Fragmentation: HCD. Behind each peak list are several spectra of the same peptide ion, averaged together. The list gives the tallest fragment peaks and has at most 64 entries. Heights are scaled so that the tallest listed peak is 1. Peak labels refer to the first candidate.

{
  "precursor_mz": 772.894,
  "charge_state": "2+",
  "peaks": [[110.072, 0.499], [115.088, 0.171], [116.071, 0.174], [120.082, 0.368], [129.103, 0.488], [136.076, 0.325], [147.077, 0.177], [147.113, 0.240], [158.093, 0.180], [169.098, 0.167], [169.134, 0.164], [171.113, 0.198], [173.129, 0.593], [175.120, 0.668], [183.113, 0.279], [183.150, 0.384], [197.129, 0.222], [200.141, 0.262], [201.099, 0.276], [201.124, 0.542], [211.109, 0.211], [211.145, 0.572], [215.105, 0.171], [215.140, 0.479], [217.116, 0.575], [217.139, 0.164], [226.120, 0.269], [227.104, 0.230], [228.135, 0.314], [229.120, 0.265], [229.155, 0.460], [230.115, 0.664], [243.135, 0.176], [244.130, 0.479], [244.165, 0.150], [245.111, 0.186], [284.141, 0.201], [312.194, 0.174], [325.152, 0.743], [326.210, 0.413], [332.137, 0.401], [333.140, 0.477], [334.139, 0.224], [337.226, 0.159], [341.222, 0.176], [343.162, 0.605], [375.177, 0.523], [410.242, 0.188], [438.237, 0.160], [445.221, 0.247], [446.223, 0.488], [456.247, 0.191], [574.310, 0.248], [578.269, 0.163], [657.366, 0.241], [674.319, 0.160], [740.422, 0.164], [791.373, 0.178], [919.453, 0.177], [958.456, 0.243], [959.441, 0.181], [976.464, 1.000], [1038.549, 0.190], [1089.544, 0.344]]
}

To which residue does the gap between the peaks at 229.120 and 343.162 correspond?
Observed difference: 114.042. Matching residue: asparagine (N). Residue mass: 114.043.

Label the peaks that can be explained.
175.120  y1 +R
578.269  y4 +NAW(+31.99)
791.373  y6 +NV
919.453  y7 +Q
976.464  y8 +G
1089.544  y9 +L
229.120  b2 +EV
343.162  b3 +N
456.247  b4 +L
158.093  y1-NH3
375.177  y2-H2O
446.223  y3-H2O
959.441  y8-NH3
211.109  b2-H2O
325.152  b3-H2O
438.237  b4-H2O
201.124  a2
341.222  internal-NLL

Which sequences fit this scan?
EVNLLGQNVNAW(+31.99)R (confident)

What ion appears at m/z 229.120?
The ion b2 gives the peak at m/z 229.120; it corresponds to the first 2 residues (EV), charge 1+.

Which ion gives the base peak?
The ion y8 gives the peak at m/z 976.464; it corresponds to the last 8 residues (GQNVNAWR), charge 1+.

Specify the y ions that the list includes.
y1, y4, y6, y7, y8 and y9.